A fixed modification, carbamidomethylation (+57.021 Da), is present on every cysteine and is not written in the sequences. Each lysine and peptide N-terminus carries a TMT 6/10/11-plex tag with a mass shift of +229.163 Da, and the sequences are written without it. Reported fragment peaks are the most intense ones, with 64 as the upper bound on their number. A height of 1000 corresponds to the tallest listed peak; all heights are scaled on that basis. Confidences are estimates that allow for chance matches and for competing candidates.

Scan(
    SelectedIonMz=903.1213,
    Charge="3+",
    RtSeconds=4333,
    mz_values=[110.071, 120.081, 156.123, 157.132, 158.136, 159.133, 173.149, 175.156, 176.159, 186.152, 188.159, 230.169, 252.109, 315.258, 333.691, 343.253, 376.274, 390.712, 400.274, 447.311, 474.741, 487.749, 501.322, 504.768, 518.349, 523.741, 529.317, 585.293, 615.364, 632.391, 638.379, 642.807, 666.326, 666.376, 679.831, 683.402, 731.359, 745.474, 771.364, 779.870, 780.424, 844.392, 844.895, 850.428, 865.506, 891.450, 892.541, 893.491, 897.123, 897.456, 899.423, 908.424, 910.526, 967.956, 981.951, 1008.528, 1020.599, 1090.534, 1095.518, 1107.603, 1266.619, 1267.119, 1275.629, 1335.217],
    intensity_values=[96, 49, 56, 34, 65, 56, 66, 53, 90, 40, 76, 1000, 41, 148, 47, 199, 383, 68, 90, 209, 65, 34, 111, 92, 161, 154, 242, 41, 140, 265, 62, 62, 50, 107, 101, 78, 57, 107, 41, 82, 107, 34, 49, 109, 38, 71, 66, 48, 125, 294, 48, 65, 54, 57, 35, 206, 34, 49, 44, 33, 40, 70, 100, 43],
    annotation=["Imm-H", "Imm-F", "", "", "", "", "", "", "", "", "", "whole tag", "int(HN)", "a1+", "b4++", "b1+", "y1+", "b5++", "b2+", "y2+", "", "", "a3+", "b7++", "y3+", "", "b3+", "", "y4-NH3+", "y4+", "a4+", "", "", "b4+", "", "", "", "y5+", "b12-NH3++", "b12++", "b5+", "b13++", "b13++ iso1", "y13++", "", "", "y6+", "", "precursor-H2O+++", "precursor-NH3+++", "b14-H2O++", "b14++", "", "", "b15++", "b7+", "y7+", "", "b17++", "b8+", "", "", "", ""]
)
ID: LGEHNIDVLEGNEQFINAAK and a calcium ion in place of two protons (+37.947 Da), position not fixed by the fragments - 90%
From protein: Trypsin (P00761) | Residues: 58-77 | Taxon: Sus scrofa | Neutral mass: 2706.342 Da

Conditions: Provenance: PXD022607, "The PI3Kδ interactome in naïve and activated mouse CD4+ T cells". The sample derives from Mus musculus. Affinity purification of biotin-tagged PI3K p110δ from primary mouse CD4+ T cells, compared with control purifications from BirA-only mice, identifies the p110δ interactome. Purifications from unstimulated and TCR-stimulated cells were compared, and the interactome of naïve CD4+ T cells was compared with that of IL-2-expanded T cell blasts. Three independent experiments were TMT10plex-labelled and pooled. Experimental condition: material: CD4+ T cell blasts; extract: streptavidin affinity purification; mixed: p110δ-AviTag vs control pull-down, unstimulated vs TCR-stimulated. Proteolytic enzyme: trypsin. The fragmentation method was HCD, and the measurements were made on Q Exactive Plus.